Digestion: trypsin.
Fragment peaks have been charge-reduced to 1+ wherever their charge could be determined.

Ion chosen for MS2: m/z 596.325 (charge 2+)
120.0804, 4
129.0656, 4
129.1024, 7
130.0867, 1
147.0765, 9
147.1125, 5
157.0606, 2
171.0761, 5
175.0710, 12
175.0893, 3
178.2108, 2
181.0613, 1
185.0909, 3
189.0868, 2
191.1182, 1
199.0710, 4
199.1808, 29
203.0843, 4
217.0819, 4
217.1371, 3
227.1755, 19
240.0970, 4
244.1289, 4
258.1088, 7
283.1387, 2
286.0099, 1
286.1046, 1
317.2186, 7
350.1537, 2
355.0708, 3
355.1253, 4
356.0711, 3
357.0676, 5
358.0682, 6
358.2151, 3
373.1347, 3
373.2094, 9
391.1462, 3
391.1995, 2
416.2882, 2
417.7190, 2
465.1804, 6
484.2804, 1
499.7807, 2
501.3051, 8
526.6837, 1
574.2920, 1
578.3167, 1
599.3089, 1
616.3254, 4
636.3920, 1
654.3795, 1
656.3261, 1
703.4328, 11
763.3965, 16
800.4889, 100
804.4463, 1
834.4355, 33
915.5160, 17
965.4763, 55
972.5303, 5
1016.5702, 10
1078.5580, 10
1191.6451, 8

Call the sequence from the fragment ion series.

Precursor m/z 596.325 at 2+ works out to 1190.635 Da neutral mass.

Reading from the C-terminal end, the y series starts at water plus a proton (19.018):
y1 147.1125: +128.0947 = K
y3 373.2094: +226.0969 = a gap that may be E + P (this step gives no order)
y4 501.3051: +128.0957 = K
y5 616.3254: +115.0203 = D
y6 763.3965: +147.0711 = F
y7 834.4355: +71.0390 = A
y8 965.4763: +131.0408 = M
y9 1078.5580: +113.0817 = L/I
Subtract the last y ion from the whole peptide (MH+): 113.08 = L/I

b series from the N-terminal end, starting value H+ (1.007):
b2 227.1755: +226.1682 = tentatively L/I + L/I
b3 358.2151: +131.0396 = M

Sequence with mass gaps: LLMAFDK(226.0969 Da)K. L stands for leucine or isoleucine, which have the same mass.

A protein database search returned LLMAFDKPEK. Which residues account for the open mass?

Gap 226.0969 -> PE (226.095)
Total: 1190.637 Da calculated, 1190.635 Da from the precursor.

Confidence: 99%
Peak annotations: 147.1125 is y1; 373.2094 is y3; 501.3051 is y4; 616.3254 is y5; 763.3965 is y6; 834.4355 is y7; 417.7190 is y7 2+; 965.4763 is y8; 1078.5580 is y9; 227.1755 is b2; 358.2151 is b3; 129.1024 is y1-H2O; 130.0867 is y1-NH3; 484.2804 is y4-NH3; 599.3089 is y5-NH3; 199.1808 is a2; 1191.6451 is precursor; 175.0893 is int MA-CO; 203.0843 is int MA; 244.1289 is int DK; 350.1537 is int MAF; 391.1995 is int FDK; 465.1804 is int MAFD; 120.0804 is immonium F